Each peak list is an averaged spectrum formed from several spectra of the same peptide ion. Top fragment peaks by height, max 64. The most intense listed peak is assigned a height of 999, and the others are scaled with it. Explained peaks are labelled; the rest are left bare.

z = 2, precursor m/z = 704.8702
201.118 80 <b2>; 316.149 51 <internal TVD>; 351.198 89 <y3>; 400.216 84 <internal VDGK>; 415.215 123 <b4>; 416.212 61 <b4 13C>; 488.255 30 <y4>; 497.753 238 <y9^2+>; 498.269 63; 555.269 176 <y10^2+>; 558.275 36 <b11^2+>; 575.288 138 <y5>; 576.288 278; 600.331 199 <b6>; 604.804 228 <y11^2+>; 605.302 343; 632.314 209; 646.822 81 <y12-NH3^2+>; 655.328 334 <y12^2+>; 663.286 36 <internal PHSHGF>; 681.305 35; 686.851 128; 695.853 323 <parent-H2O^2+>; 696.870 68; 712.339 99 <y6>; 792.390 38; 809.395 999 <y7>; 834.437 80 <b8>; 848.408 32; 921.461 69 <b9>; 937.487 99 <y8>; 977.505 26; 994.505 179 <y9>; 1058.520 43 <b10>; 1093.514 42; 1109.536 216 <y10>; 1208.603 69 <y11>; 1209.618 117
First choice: VTVDGKPHSHGFK [0.99]
Modified residues: none
Elemental formula: C63H97N19O18
Calculated mass: 1407.7259 Da
Matched intensity: 75%
Order not shown by the fragments: F12-K13

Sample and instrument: Sample from Zea mays. Peptide fragmentation: CID.